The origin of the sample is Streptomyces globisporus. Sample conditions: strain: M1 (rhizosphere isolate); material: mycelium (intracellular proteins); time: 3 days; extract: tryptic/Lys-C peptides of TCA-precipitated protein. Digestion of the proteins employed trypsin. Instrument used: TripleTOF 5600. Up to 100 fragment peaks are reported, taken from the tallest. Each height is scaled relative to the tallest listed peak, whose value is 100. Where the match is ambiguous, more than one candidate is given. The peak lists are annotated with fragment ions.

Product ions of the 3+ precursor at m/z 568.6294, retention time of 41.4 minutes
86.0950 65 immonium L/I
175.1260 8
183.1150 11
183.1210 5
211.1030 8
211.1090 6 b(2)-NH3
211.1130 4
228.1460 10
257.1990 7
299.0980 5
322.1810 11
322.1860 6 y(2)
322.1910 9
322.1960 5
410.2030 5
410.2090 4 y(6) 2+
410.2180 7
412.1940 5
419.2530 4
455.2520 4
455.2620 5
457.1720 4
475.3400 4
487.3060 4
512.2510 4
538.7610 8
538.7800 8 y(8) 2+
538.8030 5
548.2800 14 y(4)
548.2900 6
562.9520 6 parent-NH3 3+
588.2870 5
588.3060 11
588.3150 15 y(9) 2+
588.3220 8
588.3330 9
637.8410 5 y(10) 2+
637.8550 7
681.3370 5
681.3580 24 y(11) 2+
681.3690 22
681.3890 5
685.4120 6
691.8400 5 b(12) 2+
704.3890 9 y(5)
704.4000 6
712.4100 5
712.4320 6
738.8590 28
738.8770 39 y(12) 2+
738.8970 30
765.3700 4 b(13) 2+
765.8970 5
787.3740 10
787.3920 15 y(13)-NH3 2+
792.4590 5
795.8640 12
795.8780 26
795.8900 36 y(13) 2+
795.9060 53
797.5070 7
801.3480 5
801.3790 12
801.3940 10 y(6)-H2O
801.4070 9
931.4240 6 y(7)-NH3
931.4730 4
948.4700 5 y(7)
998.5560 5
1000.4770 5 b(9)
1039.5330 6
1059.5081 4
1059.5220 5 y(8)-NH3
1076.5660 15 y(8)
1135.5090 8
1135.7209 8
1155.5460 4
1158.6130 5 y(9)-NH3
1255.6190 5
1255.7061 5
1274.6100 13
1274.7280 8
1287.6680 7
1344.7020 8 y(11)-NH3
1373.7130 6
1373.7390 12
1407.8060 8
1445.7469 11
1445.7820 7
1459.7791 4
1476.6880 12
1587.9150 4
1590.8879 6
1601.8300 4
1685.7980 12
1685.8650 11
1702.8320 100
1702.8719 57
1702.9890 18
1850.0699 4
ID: LNDSVVKEDRPEFR
Assignment confidence: confident, 99%
Molecular formula: C73H118N22O25; Calculated mass: 1702.8638 Da; Matched intensity: 29%; Bond coverage: 12 of 13; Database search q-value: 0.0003; Species: Streptomyces globisporus; Measured neutral mass: 1702.866 Da; Residues whose order the peaks leave open: P11-E12